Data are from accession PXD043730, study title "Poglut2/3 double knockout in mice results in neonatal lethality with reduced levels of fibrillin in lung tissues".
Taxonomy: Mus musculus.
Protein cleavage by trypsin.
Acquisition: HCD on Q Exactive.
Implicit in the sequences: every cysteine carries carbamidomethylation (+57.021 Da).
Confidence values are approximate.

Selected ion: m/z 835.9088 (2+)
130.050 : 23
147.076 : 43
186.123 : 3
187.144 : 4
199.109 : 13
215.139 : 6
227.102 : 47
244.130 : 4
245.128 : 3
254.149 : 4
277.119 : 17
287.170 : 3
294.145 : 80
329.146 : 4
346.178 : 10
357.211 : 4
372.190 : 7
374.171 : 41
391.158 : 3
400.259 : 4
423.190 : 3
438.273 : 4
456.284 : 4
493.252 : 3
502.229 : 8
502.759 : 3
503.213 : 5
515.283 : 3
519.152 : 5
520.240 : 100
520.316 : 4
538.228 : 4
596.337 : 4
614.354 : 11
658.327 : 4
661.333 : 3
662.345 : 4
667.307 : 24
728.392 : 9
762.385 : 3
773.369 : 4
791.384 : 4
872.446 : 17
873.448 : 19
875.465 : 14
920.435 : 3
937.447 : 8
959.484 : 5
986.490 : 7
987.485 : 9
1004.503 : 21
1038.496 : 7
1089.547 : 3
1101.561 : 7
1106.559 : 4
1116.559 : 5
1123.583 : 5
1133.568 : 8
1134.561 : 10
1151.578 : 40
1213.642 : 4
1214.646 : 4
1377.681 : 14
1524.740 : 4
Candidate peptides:
* LTGKDVNFEFPEFQ [0.99]
Molecular formula: C78H111N17O24
Monoisotopic mass: 1669.7988 Da
Mass error: +2.5 ppm
Bond coverage: 11 of 13
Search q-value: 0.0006
Source protein: Small ribosomal subunit protein eS7 (Rps7, P62082)
Residues: 180-193
Taxon: Mus musculus
Observed mass: 1669.803 Da
Peptide ends: one end was not made by the enzyme
Residues whose order the peaks leave open: L1-T2, G3-K4
Fragment ions:
130.050 : 23 (y1-NH3)
147.076 : 43 (y1)
186.123 : 3 (internal GK)
187.144 : 4 (a2)
199.109 : 13 (internal PE-CO)
215.139 : 6 (b2)
227.102 : 47 (internal PE)
244.130 : 4 (internal KD)
245.128 : 3 (internal FP)
254.149 : 4 (b3-H2O)
277.119 : 17 (y2-NH3)
287.170 : 3 (internal TGK)
294.145 : 80 (y2)
329.146 : 4 (internal DVN)
346.178 : 10 (?)
357.211 : 4 (?)
372.190 : 7 (?)
374.171 : 41 (internal EFP)
391.158 : 3 (?)
400.259 : 4 (b4)
423.190 : 3 (y3)
438.273 : 4 (?)
456.284 : 4 (?)
493.252 : 3 (?)
502.229 : 8 (y4-H2O)
502.759 : 3 (b9++)
503.213 : 5 (y4-NH3)
515.283 : 3 (b5)
519.152 : 5 (?)
520.240 : 100 (y4)
520.316 : 4 (?)
538.228 : 4 (internal NFEF)
596.337 : 4 (b6-H2O)
614.354 : 11 (b6)
658.327 : 4 (?)
661.333 : 3 (?)
662.345 : 4 (?)
667.307 : 24 (y5)
728.392 : 9 (b7)
762.385 : 3 (?)
773.369 : 4 (?)
791.384 : 4 (?)
872.446 : 17 (?)
873.448 : 19 (?)
875.465 : 14 (b8)
920.435 : 3 (?)
937.447 : 8 (?)
959.484 : 5 (?)
986.490 : 7 (b9-H2O)
987.485 : 9 (b9-NH3)
1004.503 : 21 (b9)
1038.496 : 7 (?)
1089.547 : 3 (?)
1101.561 : 7 (?)
1106.559 : 4 (?)
1116.559 : 5 (?)
1123.583 : 5 (a10)
1133.568 : 8 (b10-H2O)
1134.561 : 10 (b10-NH3)
1151.578 : 40 (b10)
1213.642 : 4 (?)
1214.646 : 4 (?)
1377.681 : 14 (b12)
1524.740 : 4 (b13)